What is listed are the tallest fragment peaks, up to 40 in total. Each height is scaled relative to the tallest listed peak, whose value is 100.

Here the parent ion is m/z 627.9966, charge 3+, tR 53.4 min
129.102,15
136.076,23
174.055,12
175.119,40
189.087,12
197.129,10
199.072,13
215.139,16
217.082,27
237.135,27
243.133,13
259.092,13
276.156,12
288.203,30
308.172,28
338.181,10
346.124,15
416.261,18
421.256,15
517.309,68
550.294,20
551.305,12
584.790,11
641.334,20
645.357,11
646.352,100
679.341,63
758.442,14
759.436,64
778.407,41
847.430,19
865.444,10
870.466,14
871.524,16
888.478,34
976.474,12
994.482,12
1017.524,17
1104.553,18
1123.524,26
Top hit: VHALEQ[Deamidated]VSQ[Deamidated]ELETQLR - 98%
Elemental formula: C80H132N22O30
Precursor error: +10.6 ppm
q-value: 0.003
Source protein: Phakinin (BFSP2, Q13515)
Position in protein: 122-137
Observed mass: 1880.968 Da
Residues the ladder does not order: V1-H2
Fragment ions: 175.12 -> y1, 189.09 -> internal SQ[Deamidated]-CO, 199.07 -> internal SQ[Deamidated]-H2O, 215.14 -> internal LE-CO, 217.08 -> internal SQ[Deamidated], 237.14 -> b2, 243.13 -> internal LE, 259.09 -> internal EQ[Deamidated], 288.20 -> y2, 308.17 -> b3, 346.12 -> internal SQ[Deamidated]E, 416.26 -> y3, 421.26 -> b4, 517.31 -> y4, 550.29 -> b5, 646.35 -> y5, 679.34 -> b6, 759.44 -> y6, 778.41 -> b7, 847.43 -> b8-H2O, 865.44 -> b8, 870.47 -> y7-H2O, 888.48 -> y7, 976.47 -> b9-H2O, 994.48 -> b9, 1017.52 -> y8, 1104.55 -> y9, 1123.52 -> b10

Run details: Species: Homo sapiens. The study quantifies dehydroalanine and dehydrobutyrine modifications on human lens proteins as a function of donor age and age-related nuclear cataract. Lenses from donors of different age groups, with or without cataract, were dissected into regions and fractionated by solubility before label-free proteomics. Sample conditions: material: lens fiber cells; extract: urea-insoluble fraction; lens region: cortex. The peptides result from digestion with trypsin. Fragment spectra were generated by HCD and measured on Q Exactive.